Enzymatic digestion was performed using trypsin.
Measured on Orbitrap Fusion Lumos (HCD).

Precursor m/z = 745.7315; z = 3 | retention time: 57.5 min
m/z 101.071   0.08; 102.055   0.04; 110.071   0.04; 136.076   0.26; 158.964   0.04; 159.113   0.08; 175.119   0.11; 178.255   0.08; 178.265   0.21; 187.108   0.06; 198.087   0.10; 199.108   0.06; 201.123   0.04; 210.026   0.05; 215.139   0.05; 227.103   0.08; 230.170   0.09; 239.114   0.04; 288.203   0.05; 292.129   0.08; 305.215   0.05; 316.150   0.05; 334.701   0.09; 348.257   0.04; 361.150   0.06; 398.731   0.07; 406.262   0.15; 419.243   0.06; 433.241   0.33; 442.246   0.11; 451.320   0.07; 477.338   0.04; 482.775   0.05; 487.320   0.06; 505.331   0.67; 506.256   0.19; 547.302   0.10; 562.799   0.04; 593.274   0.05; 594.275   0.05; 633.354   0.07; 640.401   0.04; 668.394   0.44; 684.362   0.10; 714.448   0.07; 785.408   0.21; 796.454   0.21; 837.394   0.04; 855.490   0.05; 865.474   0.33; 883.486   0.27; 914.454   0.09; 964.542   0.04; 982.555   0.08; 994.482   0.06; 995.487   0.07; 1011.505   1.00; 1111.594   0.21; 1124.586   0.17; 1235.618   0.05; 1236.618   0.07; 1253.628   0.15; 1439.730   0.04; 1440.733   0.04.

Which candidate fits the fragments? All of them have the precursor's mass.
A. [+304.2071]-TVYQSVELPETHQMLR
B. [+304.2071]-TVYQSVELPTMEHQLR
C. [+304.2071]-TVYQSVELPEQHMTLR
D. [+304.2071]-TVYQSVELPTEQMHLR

Choose A, [+304.2071]-TVYQSVELPETHQMLR. Matched b and y ions by option: 20 for A, 16 for B, 17 for C and 17 for D.

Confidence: confident, 99%
Fragment assignments: 101.071 [immonium Q] | 102.055 [immonium E] | 110.071 [immonium H] | 136.076 [immonium Y] | 159.113 [int(SV-CO)] | 175.119 [y1] | 187.108 [int(SV)] | 199.108 [int(PE-CO)] | 227.103 [int(PE)] | 239.114 [int(TH)] | 288.203 [y2] | 292.129 [int(YQ)] | 305.215 [whole tag] | 316.150 [int(SVE)] | 406.262 [b1] | 419.243 [y3] | 477.338 [a2] | 487.320 [b2-H2O] | 505.331 [b2] | 506.256 [y8^2+] | 547.302 [y4] | 562.799 [y9^2+] | 640.401 [a3] | 668.394 [b3] | 684.362 [y5] | 785.408 [y6] | 796.454 [b4] | 855.490 [a5] | 865.474 [b5-H2O] | 883.486 [b5] | 914.454 [y7] | 964.542 [b6-H2O] | 982.555 [b6] | 994.482 [y8-NH3] | 995.487 [y8-NH3 isotope] | 1011.505 [y8] | 1111.594 [b7] | 1124.586 [y9] | 1235.618 [y10-H2O] | 1236.618 [y10-H2O isotope] | 1253.628 [y10] | 1439.730 [y12] | 1440.733 [y12 isotope]